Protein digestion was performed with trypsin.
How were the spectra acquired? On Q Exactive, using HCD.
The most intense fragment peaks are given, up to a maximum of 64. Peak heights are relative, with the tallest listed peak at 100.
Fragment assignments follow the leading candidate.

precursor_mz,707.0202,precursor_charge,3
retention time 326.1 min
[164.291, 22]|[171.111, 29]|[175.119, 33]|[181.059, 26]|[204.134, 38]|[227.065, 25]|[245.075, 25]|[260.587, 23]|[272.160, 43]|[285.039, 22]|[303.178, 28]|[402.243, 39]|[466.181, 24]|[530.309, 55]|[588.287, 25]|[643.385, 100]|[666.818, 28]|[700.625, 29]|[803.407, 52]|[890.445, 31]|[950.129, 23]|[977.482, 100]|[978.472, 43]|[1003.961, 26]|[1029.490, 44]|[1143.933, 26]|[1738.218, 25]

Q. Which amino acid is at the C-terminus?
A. R, arginine.

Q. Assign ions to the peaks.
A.
m/z 175.119: y1
m/z 303.178: y2
m/z 402.243: y3
m/z 530.309: y4
m/z 643.385: y5
m/z 803.407: y6
m/z 890.445: y7
m/z 977.482: y8
m/z 171.111: b2
m/z 272.160: b3
m/z 1029.490: b10

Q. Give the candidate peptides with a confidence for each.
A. {"IGTGAQDKEEISSC(cam)IQVQR": "secure"}